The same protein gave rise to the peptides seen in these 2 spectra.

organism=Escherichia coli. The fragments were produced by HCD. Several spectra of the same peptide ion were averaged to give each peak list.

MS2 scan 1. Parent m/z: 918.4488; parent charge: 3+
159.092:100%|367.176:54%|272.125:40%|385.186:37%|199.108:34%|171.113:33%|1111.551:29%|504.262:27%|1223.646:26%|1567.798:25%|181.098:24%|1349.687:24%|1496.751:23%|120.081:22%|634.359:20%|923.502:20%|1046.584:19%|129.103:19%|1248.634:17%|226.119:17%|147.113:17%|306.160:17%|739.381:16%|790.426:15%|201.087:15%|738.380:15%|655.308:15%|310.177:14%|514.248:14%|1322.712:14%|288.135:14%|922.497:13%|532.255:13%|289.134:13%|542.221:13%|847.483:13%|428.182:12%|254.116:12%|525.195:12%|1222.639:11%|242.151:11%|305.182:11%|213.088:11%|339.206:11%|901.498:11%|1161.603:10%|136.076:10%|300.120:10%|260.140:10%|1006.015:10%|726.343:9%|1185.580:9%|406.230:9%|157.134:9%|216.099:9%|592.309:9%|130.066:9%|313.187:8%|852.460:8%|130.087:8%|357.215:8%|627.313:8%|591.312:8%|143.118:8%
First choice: PTWFPDSQNLAFTSDQAGRPQVYK
Certainty: 0.99
Assignments: 120.081 [imm. F] | 129.103 [y1-H2O] | 130.087 [y1-NH3] | 136.076 [imm. Y] | 147.113 [y1] | 159.092 [imm. W] | 171.113 [a2] | 181.098 [b2-H2O] | 199.108 [b2] | 213.088 [int(PD)] | 216.099 [int(SQ)] | 226.119 [int(PQ)] | 260.140 [int(TW-CO)] | 288.135 [int(TW)] | 300.120 [int(PDS)] | 310.177 [y2] | 367.176 [b3-H2O] | 385.186 [b3] | 428.182 [int(PDSQ)] | 504.262 [a4] | 514.248 [b4-H2O] | 532.255 [b4] | 542.221 [int(PDSQN)] | 634.359 [y5] | 655.308 [int(PDSQNL)] | 847.483 [y7] | 901.498 [y8-NH3] | 1046.584 [y9] | 1111.551 [y20^2] | 1161.603 [y10] | 1248.634 [y11] | 1349.687 [y12] | 1496.751 [y13] | 1567.798 [y14]

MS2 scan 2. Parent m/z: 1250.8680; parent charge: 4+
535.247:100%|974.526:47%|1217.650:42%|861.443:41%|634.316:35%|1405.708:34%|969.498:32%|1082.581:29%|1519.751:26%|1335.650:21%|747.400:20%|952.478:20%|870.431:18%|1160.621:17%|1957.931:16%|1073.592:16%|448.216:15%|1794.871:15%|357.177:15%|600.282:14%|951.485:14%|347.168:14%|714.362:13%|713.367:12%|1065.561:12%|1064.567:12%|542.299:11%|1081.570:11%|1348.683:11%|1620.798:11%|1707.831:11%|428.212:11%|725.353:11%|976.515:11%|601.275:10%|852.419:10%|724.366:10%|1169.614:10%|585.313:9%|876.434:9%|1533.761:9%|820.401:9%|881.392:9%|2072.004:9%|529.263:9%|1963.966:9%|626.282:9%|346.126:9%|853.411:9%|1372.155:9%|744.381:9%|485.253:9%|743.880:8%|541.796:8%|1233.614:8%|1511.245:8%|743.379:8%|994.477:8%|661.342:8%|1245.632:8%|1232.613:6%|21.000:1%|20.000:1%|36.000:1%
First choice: QDLATGGVQVLSSTFLDETPSLAPNGTMVIYSSSQGMGSVLNLVSTDGR
Certainty: 0.99
Assignments: 346.126 [int(DET)] | 347.168 [y3] | 357.177 [b3] | 428.212 [b4] | 448.216 [y4] | 529.263 [b5] | 535.247 [y5] | 600.282 [int(PNGTMV)] | 601.275 [int(PNGTMV) isotope] | 626.282 [b7-NH3] | 634.316 [y6] | 724.366 [b8-H2O] | 725.353 [b8-NH3] | 747.400 [y7] | 852.419 [b9-H2O] | 853.411 [b9-NH3] | 861.443 [y8] | 870.431 [b9] | 951.485 [b10-H2O] | 952.478 [b10-NH3] | 969.498 [b10] | 974.526 [y9] | 1064.567 [b11-H2O] | 1065.561 [b11-NH3] | 1073.592 [y10] | 1082.581 [b11] | 1160.621 [y11] | 1169.614 [b12] | 1217.650 [y12] | 1335.650 [y26^2] | 1348.683 [y13] | 1405.708 [y14] | 1511.245 [y30-NH3^2] | 1519.751 [y30^2] | 1533.761 [y15] | 1620.798 [y16] | 1707.831 [y17] | 1794.871 [y18] | 1957.931 [y19]

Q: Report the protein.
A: Tol-Pal system protein TolB (tolB, P0A855).

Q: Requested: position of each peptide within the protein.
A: PTWFPDSQNLAFTSDQAGRPQVYK (293-316), QDLATGGVQVLSSTFLDETPSLAPNGTMVIYSSSQGMGSVLNLVSTDGR (361-409).

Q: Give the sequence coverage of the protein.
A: 73 out of 430 residues (17%).